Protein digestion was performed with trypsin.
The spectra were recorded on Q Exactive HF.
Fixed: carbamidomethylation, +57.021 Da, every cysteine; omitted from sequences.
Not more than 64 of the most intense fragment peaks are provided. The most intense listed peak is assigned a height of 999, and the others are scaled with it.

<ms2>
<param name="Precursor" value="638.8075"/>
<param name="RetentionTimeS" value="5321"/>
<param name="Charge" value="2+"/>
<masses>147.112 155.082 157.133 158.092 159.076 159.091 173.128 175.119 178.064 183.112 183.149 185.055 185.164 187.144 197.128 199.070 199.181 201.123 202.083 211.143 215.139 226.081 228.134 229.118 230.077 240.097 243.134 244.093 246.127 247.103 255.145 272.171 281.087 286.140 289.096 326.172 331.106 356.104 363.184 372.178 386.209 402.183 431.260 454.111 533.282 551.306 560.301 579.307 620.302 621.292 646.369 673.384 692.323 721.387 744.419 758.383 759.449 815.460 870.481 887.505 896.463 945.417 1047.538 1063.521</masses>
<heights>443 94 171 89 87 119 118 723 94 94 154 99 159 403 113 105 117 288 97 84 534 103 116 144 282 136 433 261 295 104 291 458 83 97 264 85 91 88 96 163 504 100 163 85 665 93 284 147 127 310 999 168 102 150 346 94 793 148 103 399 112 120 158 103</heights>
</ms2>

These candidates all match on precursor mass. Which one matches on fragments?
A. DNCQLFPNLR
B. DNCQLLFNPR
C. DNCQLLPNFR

The peptide is DNCQLLFNPR (B).

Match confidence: very high, 99%
Explained peaks: y1 175.119, y2 272.171, y3 386.209, y4 533.282, y5 646.369, y6 759.449, y7 887.505, y8 1047.538, b2 230.077, y1-NH3 158.092, y2-NH3 255.145, y7-NH3 870.481, a2 202.083, internal CQL 402.183